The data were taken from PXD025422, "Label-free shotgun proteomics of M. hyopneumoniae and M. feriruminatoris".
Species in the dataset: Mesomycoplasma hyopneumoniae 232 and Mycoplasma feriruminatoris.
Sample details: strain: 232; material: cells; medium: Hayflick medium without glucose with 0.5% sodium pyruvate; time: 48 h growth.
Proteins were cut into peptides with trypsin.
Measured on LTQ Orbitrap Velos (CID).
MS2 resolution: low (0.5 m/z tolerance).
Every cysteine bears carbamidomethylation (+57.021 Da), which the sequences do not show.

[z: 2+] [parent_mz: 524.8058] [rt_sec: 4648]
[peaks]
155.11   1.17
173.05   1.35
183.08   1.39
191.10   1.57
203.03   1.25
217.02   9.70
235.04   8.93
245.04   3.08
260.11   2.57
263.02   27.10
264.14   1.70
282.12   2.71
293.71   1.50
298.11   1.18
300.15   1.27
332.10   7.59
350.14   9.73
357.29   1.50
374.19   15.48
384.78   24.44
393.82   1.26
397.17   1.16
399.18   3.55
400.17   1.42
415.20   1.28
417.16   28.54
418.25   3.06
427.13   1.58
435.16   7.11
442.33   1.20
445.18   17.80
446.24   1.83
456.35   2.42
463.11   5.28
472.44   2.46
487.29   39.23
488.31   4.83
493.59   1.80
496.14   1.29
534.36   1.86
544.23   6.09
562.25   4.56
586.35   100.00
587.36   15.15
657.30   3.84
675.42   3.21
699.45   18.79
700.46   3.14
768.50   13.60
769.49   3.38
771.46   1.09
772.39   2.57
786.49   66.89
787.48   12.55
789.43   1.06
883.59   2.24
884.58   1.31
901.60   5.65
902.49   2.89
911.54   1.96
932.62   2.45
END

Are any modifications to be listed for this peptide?
Negative.

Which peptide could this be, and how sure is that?
FDSIVLNLK, high

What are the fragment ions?
260.11 (y2), 374.19 (y3), 487.29 (y4), 586.35 (y5), 699.45 (y6), 786.49 (y7), 901.60 (y8), 263.02 (b2), 350.14 (b3), 463.11 (b4), 562.25 (b5), 675.42 (b6), 902.49 (b8), 768.50 (y7-H2O), 384.78 (y7-H2O^2), 883.59 (y8-H2O), 245.04 (b2-H2O), 332.10 (b3-H2O), 445.18 (b4-H2O), 544.23 (b5-H2O), 657.30 (b6-H2O), 772.39 (b7-NH3), 235.04 (a2), 435.16 (a4), 446.24 (b4-H2O iso1), 488.31 (y4 iso1), 587.36 (y5 iso1), 700.46 (y6 iso1), 787.48 (y7 iso1), 884.58 (y8-H2O iso1)

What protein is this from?
Protein p102 (P102, Q601M0, Mesomycoplasma hyopneumoniae), residues 65 to 73; it is shared, with other genes numbering 1.

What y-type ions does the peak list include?
y2, y3, y4, y5, y6, y7 and y8.